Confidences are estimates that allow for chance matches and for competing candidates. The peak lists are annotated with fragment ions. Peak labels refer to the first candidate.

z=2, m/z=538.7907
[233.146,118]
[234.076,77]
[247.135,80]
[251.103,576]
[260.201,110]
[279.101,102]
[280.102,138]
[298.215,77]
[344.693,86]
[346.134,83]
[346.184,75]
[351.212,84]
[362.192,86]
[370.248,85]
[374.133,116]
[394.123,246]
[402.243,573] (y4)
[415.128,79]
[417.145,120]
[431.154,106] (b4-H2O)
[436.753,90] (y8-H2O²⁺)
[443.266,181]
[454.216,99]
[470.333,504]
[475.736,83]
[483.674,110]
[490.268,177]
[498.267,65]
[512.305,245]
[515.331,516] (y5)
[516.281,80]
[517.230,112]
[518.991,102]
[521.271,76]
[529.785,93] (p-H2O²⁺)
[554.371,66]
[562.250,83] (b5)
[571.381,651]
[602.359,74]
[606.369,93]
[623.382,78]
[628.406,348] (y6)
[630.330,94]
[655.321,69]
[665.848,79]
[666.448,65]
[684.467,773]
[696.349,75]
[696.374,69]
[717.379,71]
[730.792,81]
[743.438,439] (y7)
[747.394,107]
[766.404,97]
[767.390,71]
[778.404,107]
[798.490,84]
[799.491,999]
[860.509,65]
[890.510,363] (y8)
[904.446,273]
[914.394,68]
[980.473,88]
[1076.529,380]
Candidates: {"GEFDLIAVGR": 0.99}
Chemical formula: C48H77N13O15
Error: +0.6 ppm
Matched intensity: 23%
Bond coverage: 5 of 9
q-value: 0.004
Protein match: NADH:flavin oxidoreductase/NADH oxidase (Amuc_1951, B2UNP8)
Protein positions: 326-335
Species: Akkermansia muciniphila
Precursor neutral mass: 1075.567 Da
Cleavage: one end was not made by the enzyme
Residues the ladder does not order: G1-E2, A7-R10

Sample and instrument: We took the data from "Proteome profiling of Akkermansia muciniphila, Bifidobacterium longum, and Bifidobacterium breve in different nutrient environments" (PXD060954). This sample is of Akkermansia muciniphila ATCC BAA-835 origin. Sample details: strain: ATCC BAA-835; treatment: monoculture; medium: BHI base medium; material: cell pellet; time: 24 h. The sample was digested using trypsin. The instrument used was timsTOF Pro.